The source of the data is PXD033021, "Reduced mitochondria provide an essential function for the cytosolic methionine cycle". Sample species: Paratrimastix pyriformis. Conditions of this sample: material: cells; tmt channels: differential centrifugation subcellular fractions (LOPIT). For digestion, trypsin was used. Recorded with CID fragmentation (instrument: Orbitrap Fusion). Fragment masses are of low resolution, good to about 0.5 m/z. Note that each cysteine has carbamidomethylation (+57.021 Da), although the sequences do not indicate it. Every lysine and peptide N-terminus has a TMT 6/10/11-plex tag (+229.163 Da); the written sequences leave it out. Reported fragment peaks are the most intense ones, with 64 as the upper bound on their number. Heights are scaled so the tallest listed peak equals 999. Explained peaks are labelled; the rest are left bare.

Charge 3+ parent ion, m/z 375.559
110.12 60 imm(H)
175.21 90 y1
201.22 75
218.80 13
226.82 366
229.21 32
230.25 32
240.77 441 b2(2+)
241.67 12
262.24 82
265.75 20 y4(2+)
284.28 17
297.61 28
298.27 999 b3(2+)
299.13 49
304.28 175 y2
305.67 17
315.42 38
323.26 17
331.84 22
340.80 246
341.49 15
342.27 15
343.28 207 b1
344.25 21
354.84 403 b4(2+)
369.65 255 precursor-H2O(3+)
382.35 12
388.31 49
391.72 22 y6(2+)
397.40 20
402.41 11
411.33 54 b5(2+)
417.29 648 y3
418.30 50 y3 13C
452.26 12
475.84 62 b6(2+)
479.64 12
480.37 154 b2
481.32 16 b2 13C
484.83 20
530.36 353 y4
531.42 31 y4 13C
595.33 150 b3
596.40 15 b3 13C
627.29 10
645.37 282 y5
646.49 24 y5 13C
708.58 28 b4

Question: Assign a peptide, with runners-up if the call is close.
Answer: LHDLLER (prob. 99%)

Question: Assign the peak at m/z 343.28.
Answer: m/z 343.28 is assigned as b1, that is, the first residue (L), charge 1+.

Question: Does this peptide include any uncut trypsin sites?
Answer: No missed cleavages.

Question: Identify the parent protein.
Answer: RNA helicase (PAPYR_5201, A0ABQ8UI66), residues 313 to 319.